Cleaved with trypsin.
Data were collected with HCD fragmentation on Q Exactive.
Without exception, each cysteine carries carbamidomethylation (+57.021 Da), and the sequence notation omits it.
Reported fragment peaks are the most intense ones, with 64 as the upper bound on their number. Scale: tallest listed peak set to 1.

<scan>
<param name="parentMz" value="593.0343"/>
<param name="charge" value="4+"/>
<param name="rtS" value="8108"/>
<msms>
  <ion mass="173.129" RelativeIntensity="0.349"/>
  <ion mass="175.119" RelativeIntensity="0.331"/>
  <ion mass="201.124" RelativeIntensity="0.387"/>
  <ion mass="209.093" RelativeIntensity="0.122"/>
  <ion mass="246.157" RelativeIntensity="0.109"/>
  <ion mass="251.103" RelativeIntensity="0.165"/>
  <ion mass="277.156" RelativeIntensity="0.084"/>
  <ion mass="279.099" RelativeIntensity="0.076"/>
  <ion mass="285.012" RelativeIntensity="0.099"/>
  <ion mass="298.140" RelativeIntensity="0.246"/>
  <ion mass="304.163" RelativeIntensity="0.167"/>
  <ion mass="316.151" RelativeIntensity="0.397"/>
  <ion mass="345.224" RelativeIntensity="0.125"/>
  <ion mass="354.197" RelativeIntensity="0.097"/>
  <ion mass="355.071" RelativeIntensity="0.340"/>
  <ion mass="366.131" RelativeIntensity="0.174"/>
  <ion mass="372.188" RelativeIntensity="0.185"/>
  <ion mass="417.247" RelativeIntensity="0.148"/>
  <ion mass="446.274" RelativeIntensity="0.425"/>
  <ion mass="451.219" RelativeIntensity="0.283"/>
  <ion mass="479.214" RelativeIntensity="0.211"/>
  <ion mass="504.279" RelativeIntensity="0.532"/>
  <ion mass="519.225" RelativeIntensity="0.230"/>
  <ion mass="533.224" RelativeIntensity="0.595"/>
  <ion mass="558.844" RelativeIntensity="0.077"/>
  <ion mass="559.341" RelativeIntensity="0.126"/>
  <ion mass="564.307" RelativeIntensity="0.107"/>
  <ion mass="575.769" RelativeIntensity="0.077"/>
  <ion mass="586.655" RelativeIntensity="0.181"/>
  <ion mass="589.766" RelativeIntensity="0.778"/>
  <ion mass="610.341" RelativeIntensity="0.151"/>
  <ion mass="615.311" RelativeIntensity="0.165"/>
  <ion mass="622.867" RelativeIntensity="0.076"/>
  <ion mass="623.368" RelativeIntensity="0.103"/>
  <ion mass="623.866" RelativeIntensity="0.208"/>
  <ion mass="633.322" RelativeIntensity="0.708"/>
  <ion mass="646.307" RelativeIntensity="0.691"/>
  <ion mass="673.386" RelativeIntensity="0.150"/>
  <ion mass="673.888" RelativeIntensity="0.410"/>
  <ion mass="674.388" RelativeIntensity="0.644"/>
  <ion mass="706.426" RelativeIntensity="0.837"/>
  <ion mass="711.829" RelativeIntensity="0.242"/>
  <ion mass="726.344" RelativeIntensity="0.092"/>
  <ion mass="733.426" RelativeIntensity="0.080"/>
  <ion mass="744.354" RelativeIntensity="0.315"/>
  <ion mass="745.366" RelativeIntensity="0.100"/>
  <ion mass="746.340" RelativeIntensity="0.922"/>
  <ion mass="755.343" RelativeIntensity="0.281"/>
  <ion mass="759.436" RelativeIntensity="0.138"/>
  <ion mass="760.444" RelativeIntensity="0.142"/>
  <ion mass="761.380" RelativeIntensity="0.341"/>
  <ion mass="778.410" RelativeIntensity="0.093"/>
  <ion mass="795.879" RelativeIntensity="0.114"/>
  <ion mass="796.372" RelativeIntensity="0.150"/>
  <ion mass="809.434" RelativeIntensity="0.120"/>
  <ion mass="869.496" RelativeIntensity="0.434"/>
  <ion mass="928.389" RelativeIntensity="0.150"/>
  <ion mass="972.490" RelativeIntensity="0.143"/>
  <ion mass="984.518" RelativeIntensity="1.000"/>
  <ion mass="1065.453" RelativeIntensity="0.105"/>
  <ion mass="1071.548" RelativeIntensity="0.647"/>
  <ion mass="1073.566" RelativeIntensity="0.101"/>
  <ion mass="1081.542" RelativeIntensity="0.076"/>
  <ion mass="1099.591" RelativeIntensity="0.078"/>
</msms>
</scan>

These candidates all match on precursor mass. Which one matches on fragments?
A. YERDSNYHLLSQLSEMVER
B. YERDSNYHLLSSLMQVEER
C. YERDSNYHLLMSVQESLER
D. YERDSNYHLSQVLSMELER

Which one? C, YERDSNYHLLMSVQESLER.

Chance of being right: 0.99
What each peak is: y1 175.119, y2 304.163, y6-H2O++ 372.188, y3 417.247, y4 504.279, b8++ 533.224, b9++ 589.766, y5-H2O 615.311, y5 633.322, b10++ 646.307, b11++ 711.829, y6-NH3 744.354, b12-H2O++ 746.340, b12++ 755.343, y6 761.380, b13-H2O++ 795.879, b13-NH3++ 796.372, b7 928.389
Probably co-isolated: LSDYLFTVAR (2+, m/z 592.82): b2 201.124, y2 246.157, b3 316.151, y3 345.224, y4 446.274, b4 479.214, y6 706.426, y7 869.496, y8 984.518, y9 1071.548